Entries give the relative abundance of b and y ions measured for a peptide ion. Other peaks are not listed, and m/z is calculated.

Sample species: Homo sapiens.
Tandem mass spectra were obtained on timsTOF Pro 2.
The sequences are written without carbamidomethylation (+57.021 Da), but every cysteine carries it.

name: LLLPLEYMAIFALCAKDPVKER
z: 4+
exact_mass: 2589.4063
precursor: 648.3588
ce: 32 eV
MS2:
227.175,97 <b2>
340.259,100 <b3>
471.772,29 <y8²⁺>
531.325,31 <y4>
551.787,60 <y9²⁺>
608.329,51 <y10²⁺>
628.378,17 <y5>
643.848,31 <y11²⁺>
679.439,13 <b6>
717.382,79 <y12²⁺>
743.405,36 <y6>
809.443,83 <y14²⁺>
842.502,43 <b7>
871.500,75 <y7>
942.537,68 <y8>
956.495,30 <y16²⁺>
973.543,47 <b8>
1021.016,48 <y17²⁺>
1102.567,39 <y9>
1215.651,30 <y10>
1286.688,16 <y11>
1433.757,16 <y12>
//

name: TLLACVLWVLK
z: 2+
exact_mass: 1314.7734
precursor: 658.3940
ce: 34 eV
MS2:
328.223,71 <b3>
359.265,59 <y3>
399.260,41 <b4>
545.345,100 <y4>
658.359,65 <b6>
658.429,64 <y5>
757.497,39 <y6>
917.528,68 <y7>
988.565,73 <y8>
1101.649,71 <y9>
//

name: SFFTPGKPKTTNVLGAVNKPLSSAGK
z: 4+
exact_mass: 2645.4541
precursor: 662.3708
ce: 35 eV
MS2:
382.176,28 <b3>
451.259,100 <y9²⁺>
483.224,39 <b4>
564.822,46 <y12²⁺>
659.372,43 <y7>
828.968,54 <y17²⁺>
862.446,12 <b8>
901.510,44 <y9>
1000.579,12 <y10>
1241.721,53 <y13>
//